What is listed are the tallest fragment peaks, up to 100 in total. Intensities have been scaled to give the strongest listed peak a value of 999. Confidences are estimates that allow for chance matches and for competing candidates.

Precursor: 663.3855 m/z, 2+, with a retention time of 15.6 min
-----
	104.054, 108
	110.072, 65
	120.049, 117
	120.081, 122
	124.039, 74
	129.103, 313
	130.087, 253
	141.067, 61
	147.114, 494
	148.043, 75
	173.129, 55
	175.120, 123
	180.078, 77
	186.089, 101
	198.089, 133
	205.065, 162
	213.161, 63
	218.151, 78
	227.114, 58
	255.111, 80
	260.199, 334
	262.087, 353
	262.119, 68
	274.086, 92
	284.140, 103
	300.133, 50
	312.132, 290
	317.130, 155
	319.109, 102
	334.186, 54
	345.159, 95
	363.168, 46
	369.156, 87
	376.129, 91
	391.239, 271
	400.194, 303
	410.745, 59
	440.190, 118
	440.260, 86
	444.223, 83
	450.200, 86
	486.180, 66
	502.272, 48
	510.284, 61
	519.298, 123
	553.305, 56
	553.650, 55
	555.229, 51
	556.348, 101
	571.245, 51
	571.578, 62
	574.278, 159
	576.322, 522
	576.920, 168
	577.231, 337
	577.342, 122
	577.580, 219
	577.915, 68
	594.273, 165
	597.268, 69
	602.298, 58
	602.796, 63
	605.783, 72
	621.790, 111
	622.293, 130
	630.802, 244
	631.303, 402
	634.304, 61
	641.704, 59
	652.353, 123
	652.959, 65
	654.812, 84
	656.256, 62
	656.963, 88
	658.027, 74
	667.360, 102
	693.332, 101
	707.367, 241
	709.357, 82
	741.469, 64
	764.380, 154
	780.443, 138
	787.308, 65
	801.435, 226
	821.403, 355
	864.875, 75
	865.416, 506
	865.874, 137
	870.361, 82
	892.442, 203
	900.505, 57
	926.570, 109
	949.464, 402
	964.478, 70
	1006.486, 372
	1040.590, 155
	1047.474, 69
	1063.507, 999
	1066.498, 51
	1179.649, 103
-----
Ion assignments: y1-H2O (129.103), y1-NH3 (130.087), y1 (147.114), y2 (218.151), b7++ (334.186), b4 (400.194), b9++ (440.260), b11-H2O++ (510.284), b11++ (519.298), y13-H2O++ (576.322), b7 (667.360), y8-NH3 (741.469), b8 (780.443), y10 (926.570), b13 (1179.649)
Top hit: RAGDPAVLVASAAK (confidence 99%)
Formula: C57H100N18O18
Calculated mass: 1324.7463 Da
Mass error: +7.6 ppm
Share of listed intensity explained: 19%
Protein match: UDP-glucose 4-epimerase (DEACI_2065, A0A8S0W821)
Protein's organism: Acididesulfobacillus acetoxydans
Measured neutral mass: 1324.756 Da
Residues the ladder does not order: R1-D4, P5-V7, A10-S11
Probably mixed in: FGGTVTAVSM[Oxidation]GGAR, charge 2, m/z 663.83; its peaks: y1 (175.120), b3 (262.119), b4 (363.168), y6 (594.273), y8 (764.380)

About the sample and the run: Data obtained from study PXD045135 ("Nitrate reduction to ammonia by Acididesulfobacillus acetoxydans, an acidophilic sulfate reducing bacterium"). The material is from Acididesulfobacillus acetoxydans. Acididesulfobacillus acetoxydans, an acidophilic sulfate reducer, was grown with nitrate or sulfate as electron acceptor to find enzymes of dissimilatory nitrate reduction to ammonium. Comparative proteomics of four biological replicates per condition was performed. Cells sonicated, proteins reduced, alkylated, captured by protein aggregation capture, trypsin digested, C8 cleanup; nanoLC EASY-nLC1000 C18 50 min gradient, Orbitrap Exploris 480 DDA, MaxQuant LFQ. The sample was digested using trypsin. Precursors were fragmented using HCD; instrument: Orbitrap Exploris 480.